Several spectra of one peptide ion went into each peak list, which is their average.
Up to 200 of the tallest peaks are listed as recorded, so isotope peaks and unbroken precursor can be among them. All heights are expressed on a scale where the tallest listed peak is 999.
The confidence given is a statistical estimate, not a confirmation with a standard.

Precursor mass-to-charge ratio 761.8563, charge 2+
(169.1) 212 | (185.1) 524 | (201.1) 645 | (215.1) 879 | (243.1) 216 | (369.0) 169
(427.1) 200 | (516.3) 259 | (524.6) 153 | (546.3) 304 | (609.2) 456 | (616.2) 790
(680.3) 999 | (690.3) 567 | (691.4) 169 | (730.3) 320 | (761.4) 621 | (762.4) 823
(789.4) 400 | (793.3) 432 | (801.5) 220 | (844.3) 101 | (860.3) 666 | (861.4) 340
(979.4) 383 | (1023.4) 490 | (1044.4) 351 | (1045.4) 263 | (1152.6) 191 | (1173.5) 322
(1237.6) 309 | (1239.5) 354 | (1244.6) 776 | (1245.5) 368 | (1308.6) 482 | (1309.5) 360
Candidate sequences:
* TIAEEDAIAAESM[Oxidation]R (prob. 0.90)
Mods: oxidation on M13; Monoisotopic mass: 1521.6981 Da; Residues whose order the peaks leave open: T1-I2, D6-A7, A10-R14
Matched peaks:
m/z 680.3: y6
m/z 215.1: b2
m/z 1308.6: y12
m/z 609.2: y5
m/z 793.3: y7
m/z 979.4: y9
m/z 1309.5: y12 iso1
m/z 730.3: b7
m/z 1237.6: y11
m/z 516.3: a5

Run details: Species sampled: Zea mays. Precursor fragmentation: HCD. Expect fragment mass errors of up to 0.5 m/z.